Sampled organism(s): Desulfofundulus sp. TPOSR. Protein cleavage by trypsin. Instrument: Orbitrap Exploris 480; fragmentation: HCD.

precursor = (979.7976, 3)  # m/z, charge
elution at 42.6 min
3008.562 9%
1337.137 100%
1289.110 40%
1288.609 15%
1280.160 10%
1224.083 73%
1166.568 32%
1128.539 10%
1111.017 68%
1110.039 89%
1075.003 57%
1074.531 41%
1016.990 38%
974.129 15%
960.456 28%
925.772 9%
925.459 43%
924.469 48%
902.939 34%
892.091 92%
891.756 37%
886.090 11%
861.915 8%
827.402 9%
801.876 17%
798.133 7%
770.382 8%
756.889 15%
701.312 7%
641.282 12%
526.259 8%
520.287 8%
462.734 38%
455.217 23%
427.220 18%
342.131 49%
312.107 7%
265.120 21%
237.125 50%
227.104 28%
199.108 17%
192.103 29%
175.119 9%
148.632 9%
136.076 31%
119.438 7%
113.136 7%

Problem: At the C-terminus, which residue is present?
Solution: Arginine (R).

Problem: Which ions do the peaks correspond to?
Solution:
175.119	y1 +R
520.287	y4 +PFT
770.382	y6 +SY
827.402	y7 +G
924.469	y8 +P
462.734	y8²⁺
1128.539	y10 +GF
756.889	y13²⁺ +RDL
902.939	y15²⁺ +YE
960.456	y16²⁺ +D
1016.990	y17²⁺ +L
1110.039	y19²⁺ +AD
1166.568	y20²⁺ +I
1224.083	y21²⁺ +D
1288.609	y22²⁺ +E
1337.137	y23²⁺ +P
891.756	y23³⁺
265.120	b2 +YT
701.312	b6-H2O
237.125	a2
974.129	prec-NH3³⁺
199.108	int(TP)
227.104	int(PE)
342.131	int(PED)
455.217	int(PEDI)
641.282	int(PEDIAD)
136.076	imm Y
892.091	y23³⁺ 13C
1289.110	y22²⁺ 13C

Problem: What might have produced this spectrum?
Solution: YTPEDIADLDYERDLGFPGSYPFTR
Chance of being right: 99%